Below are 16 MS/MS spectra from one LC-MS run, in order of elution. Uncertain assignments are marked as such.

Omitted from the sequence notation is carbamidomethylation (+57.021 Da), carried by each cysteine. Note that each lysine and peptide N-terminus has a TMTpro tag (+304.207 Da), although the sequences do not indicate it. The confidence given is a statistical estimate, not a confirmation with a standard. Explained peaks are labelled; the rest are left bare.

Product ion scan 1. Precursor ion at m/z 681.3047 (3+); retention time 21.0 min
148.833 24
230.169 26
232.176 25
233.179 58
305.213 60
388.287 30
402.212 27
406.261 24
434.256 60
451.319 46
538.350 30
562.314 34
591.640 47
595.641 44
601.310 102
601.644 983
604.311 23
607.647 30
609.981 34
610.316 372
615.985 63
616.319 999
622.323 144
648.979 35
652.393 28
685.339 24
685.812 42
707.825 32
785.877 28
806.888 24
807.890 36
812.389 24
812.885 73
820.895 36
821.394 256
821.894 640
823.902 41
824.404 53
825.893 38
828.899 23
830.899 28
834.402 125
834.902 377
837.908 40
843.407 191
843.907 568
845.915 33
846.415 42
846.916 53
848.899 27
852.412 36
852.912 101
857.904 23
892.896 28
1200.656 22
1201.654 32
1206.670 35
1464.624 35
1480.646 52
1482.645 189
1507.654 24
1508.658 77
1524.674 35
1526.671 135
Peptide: unassigned
Observed mass: 2040.892 Da

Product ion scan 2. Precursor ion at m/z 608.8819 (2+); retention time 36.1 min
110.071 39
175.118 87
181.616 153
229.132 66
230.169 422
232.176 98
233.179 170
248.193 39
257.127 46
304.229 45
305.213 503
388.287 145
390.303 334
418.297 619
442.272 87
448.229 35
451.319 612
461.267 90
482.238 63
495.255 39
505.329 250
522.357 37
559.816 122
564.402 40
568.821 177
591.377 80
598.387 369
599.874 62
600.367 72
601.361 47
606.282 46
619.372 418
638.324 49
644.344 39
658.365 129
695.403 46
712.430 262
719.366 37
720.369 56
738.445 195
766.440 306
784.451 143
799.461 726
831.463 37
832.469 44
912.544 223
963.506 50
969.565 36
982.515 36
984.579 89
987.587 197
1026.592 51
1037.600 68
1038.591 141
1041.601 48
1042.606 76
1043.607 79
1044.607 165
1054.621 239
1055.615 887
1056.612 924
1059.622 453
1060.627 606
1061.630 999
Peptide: no reliable match
Observed mass: 1215.749 Da

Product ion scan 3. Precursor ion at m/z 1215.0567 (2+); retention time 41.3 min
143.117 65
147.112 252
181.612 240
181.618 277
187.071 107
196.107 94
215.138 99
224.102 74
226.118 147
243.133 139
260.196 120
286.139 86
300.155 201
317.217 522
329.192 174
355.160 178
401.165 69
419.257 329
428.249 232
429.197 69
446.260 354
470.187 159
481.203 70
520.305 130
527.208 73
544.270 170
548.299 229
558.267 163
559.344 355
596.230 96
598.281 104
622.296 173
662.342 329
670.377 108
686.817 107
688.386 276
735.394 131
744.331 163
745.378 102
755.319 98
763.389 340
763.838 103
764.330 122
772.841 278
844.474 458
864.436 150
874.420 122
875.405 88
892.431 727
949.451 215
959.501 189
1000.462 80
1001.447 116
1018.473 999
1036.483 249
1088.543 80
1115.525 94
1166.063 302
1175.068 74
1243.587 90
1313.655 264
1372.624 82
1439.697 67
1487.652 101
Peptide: no reliable match
Observed mass: 2428.099 Da

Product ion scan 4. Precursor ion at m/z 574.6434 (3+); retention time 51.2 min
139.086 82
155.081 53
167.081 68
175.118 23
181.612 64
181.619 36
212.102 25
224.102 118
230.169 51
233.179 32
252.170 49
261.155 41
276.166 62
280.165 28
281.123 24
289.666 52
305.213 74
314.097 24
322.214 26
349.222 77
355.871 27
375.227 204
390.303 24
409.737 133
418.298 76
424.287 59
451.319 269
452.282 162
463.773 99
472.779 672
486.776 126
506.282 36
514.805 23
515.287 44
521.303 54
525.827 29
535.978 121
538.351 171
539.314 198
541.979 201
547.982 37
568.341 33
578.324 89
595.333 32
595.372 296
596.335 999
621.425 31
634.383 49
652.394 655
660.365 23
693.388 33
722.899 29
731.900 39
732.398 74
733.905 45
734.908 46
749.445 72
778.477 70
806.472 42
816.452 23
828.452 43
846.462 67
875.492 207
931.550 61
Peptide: unknown
Observed mass: 1720.908 Da

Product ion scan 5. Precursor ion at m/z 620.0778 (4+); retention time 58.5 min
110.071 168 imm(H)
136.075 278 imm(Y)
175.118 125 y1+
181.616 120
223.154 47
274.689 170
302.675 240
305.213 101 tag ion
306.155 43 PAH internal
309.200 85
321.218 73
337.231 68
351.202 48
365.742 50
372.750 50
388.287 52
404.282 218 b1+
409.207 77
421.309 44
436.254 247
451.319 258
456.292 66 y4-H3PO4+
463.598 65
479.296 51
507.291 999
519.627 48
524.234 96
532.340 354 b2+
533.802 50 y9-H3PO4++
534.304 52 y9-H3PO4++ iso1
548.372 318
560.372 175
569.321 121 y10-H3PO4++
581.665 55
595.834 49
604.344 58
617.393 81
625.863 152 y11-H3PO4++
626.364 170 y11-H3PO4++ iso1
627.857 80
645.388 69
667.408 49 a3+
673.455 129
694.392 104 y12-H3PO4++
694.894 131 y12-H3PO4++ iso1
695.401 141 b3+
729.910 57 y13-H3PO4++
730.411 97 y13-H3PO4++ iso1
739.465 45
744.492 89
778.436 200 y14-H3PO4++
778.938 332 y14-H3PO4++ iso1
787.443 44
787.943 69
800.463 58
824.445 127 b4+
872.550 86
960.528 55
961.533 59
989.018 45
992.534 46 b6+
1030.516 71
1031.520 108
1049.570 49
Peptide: VQYEPAHLAPLREDS[+79.9663]VLR, probability 0.99
Mods: phosphorylation on S15; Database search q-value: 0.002; Observed mass: 2476.282 Da

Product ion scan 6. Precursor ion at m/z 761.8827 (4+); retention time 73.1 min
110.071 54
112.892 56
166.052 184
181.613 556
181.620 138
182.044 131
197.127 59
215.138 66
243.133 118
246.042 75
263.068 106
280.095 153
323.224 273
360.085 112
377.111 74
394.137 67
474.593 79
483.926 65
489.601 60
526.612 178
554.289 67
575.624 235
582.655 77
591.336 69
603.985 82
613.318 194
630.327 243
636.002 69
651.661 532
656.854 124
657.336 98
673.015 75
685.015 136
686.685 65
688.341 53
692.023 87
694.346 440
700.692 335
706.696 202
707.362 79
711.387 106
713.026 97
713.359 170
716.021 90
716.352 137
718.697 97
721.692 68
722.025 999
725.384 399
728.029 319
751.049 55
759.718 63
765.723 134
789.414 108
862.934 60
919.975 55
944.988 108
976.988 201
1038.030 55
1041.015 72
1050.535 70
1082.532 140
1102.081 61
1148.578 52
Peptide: not identified
Observed mass: 3043.502 Da

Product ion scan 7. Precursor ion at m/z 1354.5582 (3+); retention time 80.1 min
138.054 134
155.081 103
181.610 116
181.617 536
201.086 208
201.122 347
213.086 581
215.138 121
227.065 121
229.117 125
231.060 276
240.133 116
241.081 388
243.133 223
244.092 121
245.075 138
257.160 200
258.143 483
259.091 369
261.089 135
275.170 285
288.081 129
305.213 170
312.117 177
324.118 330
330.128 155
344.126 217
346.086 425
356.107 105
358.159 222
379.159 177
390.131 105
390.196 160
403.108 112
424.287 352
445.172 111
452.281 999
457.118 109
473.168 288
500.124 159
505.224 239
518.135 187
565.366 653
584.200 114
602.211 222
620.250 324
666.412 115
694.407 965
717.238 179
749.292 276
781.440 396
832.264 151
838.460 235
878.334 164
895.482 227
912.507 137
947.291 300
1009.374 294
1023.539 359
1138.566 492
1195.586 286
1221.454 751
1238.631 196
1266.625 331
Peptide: unassigned
Observed mass: 4060.653 Da

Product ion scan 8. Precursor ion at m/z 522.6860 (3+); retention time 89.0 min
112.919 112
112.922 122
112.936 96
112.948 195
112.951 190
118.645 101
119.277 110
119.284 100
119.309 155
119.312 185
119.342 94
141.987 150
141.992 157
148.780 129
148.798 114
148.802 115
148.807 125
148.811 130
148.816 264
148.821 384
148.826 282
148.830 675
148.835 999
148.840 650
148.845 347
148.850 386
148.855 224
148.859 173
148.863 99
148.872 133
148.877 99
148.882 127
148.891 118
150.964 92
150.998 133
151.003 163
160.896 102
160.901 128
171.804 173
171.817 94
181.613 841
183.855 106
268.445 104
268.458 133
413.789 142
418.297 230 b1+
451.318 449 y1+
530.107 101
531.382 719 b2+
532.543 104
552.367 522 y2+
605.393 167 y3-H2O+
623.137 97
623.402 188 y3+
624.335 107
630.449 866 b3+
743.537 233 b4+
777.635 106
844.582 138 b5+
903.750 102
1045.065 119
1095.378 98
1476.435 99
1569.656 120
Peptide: LLVITVATK, probability 0.90; LLVLTVATK, probability 0.10
These differ only by I and L, which have the same mass.
Mods: only the fixed ones; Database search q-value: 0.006; Observed mass: 1565.036 Da

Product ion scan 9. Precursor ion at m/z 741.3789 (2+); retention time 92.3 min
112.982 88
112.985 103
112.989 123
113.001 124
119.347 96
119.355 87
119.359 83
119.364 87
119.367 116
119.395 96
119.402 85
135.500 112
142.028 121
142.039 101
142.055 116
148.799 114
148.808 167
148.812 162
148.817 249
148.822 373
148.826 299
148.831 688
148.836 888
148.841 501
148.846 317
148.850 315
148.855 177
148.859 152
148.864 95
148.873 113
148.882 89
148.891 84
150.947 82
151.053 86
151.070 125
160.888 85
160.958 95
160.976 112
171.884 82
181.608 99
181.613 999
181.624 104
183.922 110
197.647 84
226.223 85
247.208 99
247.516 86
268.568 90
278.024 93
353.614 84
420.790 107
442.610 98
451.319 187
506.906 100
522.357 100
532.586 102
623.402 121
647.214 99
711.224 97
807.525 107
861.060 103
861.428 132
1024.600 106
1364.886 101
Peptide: no peptide assigned
Observed mass: 1480.743 Da

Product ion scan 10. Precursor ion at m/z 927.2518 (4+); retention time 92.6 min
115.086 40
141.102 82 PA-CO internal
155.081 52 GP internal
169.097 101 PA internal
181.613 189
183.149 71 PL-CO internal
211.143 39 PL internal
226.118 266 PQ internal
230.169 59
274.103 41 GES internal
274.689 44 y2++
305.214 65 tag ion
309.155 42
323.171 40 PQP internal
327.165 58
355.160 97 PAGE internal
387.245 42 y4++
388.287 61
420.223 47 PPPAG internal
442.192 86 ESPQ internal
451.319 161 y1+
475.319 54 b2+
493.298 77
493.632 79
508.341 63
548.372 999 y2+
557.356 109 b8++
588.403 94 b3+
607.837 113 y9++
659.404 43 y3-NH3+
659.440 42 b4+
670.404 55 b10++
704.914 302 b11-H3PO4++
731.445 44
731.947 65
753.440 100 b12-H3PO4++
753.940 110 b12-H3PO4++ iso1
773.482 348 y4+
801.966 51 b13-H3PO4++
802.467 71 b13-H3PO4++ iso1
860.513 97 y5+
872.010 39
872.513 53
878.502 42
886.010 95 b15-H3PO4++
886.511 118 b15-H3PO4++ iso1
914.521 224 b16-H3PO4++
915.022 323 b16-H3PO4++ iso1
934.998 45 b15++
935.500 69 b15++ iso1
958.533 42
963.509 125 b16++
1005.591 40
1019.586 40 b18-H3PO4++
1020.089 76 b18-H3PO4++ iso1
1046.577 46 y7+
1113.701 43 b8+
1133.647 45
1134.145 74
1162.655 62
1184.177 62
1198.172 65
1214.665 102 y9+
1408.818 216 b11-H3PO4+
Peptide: GLLAQGLRPES[+79.9663]PPPAGPLLNGAPAGESPQPK at M+1, probability 0.90
Mods: phosphorylation on S11; Observed mass: 3704.978 Da (M+1 peak)

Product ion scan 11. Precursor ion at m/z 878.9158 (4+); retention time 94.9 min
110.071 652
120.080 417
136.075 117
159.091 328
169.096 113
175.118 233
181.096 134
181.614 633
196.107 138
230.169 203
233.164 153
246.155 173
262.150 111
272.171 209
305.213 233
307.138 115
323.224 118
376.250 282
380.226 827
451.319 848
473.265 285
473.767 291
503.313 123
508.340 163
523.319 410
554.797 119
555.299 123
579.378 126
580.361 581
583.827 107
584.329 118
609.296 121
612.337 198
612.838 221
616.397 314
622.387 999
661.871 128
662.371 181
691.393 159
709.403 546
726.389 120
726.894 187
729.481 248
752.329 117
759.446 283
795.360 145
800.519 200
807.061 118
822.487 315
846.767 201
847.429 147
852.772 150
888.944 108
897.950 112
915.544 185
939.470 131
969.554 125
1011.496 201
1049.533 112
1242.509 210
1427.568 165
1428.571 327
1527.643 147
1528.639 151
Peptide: not identified
Observed mass: 3511.634 Da
Seems to contain ions of: AFVHWYVGEGMEEGEFSEAR, 3+, precursor 878.75. Ions: y1+ 175.118, y2+ 246.155, b2+ 523.319, y5+ 609.296, b3+ 622.387, b4+ 759.446, y7+ 795.360, y13+ 1427.568

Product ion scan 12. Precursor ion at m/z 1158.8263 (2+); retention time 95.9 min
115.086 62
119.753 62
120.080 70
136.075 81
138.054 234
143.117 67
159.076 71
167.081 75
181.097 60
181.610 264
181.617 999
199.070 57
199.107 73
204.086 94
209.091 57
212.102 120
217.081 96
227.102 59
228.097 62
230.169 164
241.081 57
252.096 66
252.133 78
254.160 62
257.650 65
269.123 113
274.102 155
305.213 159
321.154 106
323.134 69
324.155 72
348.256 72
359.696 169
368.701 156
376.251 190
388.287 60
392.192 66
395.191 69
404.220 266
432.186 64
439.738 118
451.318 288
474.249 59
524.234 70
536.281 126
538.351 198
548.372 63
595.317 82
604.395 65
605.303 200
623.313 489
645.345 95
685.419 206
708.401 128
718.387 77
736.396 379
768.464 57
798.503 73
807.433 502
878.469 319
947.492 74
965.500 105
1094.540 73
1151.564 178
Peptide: no reliable match
Observed mass: 2315.638 Da

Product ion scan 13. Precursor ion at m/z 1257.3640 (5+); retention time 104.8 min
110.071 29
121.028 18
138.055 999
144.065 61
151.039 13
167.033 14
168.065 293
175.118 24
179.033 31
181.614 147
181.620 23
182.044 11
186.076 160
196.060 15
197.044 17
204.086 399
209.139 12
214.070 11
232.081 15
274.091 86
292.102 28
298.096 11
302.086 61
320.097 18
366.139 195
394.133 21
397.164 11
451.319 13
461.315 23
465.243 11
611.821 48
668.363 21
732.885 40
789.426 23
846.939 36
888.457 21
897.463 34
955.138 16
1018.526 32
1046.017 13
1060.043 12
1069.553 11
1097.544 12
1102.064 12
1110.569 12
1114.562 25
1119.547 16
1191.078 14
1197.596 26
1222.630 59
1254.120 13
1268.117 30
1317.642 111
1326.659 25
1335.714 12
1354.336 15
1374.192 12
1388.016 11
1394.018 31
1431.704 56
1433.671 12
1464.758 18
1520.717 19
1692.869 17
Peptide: none found
Observed mass: 6281.784 Da

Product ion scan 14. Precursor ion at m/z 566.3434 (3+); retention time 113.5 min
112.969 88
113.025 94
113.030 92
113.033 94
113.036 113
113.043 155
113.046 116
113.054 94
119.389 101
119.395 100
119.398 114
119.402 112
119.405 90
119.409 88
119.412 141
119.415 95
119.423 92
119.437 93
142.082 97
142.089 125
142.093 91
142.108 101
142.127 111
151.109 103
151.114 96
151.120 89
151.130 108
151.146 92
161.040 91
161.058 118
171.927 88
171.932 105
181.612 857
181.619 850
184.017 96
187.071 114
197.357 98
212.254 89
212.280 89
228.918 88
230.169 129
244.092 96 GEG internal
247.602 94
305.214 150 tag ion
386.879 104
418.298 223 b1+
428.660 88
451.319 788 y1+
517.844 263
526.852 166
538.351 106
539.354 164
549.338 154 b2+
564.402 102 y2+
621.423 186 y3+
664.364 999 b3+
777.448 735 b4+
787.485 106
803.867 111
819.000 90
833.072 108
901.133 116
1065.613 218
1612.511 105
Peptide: LMDLLGEGLK, probability 0.95
Mods: only the fixed ones; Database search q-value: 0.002; Observed mass: 1696.008 Da

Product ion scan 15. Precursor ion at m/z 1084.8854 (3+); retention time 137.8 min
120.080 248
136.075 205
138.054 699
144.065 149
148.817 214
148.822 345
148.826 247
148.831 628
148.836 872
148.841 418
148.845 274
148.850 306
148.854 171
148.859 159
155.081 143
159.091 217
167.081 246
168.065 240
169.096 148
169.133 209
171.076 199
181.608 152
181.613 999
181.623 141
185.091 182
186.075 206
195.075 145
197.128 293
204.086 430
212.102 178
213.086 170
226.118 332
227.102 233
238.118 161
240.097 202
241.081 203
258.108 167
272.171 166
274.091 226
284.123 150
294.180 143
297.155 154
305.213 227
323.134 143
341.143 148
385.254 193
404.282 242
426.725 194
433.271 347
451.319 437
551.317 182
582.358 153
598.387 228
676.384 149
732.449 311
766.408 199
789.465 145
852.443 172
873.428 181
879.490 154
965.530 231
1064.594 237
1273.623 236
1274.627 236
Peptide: not identified
Observed mass: 3251.634 Da

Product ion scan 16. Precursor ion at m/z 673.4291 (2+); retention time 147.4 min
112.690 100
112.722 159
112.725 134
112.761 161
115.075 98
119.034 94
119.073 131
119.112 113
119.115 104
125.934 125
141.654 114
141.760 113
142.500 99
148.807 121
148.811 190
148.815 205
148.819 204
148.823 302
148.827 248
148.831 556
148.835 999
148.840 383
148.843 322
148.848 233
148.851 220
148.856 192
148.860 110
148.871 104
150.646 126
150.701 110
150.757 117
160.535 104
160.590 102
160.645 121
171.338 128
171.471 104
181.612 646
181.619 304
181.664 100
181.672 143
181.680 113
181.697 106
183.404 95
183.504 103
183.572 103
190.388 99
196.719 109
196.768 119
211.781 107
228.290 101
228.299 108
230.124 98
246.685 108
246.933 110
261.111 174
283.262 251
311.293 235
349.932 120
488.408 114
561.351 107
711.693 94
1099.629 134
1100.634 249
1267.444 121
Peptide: none found
Observed mass: 1344.844 Da

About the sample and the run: Taxonomy: Homo sapiens. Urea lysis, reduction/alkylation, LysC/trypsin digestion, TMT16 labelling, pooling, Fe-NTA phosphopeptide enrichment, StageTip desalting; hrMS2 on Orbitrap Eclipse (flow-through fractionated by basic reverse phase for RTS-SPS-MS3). Proteolysis was carried out with trypsin. Setup: Orbitrap Eclipse, HCD.